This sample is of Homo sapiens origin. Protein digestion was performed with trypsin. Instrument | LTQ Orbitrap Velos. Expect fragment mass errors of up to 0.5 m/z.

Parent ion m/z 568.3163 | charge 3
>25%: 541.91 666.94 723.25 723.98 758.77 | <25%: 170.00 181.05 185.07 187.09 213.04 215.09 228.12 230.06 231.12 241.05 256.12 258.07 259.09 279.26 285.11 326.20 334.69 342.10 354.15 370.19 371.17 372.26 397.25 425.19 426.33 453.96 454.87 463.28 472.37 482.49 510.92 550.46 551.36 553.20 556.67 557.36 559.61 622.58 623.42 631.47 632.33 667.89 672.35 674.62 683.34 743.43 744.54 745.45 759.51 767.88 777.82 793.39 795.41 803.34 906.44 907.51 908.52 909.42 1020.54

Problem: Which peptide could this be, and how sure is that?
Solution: {"WAIAQLNYADMLK(+4)R(+6)": "99%"}

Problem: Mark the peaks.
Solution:
ion	m/z
a2	230.06
b2	258.07
b3	371.17
y7^2+	453.96
y8^2+	510.92
b5-NH3	553.20
y4	557.36
y10^2+	631.47
y11^2+	666.94
y5	672.35
b6	683.34
y12^2+	723.25
y6	743.43
y13^2+	758.77
y7	906.44
y7 M+1	907.51
y8	1020.54